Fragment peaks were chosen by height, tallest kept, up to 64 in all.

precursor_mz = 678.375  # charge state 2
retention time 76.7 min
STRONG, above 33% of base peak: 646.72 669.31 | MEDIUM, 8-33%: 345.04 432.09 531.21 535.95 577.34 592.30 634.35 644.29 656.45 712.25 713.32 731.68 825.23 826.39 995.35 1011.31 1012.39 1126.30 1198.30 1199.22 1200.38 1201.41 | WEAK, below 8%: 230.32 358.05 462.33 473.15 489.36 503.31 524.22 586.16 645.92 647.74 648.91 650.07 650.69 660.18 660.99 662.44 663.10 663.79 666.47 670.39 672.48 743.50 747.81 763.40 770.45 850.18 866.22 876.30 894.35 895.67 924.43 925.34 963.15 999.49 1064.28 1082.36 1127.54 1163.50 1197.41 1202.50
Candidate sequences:
1. [TMT6plex]-DSVLSYTSVR - very strong, 99%
Modifications: a TMT 6/10/11-plex tag on the N-terminus
Theoretical neutral mass: 1354.7295 Da
Cleavages seen: 7 of 9
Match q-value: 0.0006
Neutral mass: 1354.735 Da
Residues the ladder does not order: S5-Y6, V9-R10
Marked peaks:
- y6, 712.25
- y7, 825.23
- y8, 924.43
- y9, 1011.31
- b1, 345.04
- b2, 432.09
- b3, 531.21
- b4, 644.29
- b6, 894.35
- b7, 995.35
- b8, 1082.36
- b6-H2O, 876.30
- b9-H2O, 1163.50
- a3, 503.31
- prec-H2O^2, 669.31
- y8 13C, 925.34
- y9 13C, 1012.39

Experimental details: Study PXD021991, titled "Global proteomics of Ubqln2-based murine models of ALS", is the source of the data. Species listed for the study: Homo sapiens and Mus musculus. Conditions of this sample: material: hippocampus; tmt channels: Ubqln2 knockout and wild type littermates mixed; method: TMT10-plex SPS-MS3, Orbitrap Fusion; fraction: 5. Enzymatic digestion was performed using trypsin. Fragmentation: CID. Fragment m/z values are accurate only to about 0.5.